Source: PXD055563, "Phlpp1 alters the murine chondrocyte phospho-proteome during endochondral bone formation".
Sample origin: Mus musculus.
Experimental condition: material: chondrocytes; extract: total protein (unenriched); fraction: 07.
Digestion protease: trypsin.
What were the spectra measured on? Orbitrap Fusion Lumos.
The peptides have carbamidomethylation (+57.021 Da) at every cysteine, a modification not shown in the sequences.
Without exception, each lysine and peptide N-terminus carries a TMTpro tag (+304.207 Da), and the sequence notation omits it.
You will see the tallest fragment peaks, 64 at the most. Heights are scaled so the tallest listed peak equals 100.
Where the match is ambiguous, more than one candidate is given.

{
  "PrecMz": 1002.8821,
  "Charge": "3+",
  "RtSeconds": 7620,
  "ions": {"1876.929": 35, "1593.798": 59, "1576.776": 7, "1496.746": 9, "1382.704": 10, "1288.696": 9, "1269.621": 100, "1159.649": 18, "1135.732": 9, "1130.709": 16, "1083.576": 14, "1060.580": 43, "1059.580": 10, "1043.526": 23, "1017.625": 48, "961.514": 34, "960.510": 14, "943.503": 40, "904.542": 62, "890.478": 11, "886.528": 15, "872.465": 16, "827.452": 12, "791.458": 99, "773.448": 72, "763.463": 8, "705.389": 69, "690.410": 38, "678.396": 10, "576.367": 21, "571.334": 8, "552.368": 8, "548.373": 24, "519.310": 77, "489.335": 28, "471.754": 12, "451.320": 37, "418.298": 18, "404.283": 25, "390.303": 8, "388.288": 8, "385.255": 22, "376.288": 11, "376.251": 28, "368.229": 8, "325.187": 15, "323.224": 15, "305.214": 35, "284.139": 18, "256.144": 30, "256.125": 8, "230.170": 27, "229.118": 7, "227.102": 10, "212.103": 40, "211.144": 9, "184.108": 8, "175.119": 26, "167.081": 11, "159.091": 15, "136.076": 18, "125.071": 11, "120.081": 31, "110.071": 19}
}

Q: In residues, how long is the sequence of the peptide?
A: Peptide length = 23 residues.

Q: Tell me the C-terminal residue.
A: R, arginine.

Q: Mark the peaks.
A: 159.091 (Imm-W); 175.119 (y1+); 184.108 (internal-PN-CO); 211.144 (internal-LP); 212.103 (internal-PN); 227.102 (internal-PE); 256.144 (internal-PW-CO); 284.139 (internal-PW); 305.214 (intact tag); 325.187 (internal-PNL); 368.229 (y3-NH3+); 376.251 (b1+); 385.255 (y3+); 489.335 (b2+); 548.373 (a3+); 571.334 (y4+); 576.367 (b3+); 690.410 (b4+); 763.463 (a5+); 773.448 (b5-H2O+); 791.458 (b5+); 827.452 (y6+); 886.528 (b6-H2O+); 904.542 (b6+); 1017.625 (b7+); 1043.526 (y8+); 1130.709 (b8+); 1269.621 (y10+); 1382.704 (y11+); 1496.746 (y12+); 1576.776 (y13-NH3+); 1593.798 (y13+); 1876.929 (y15+)

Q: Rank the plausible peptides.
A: ALSNTLLLPWPNLPESEQQWPLR
Confidence: 99%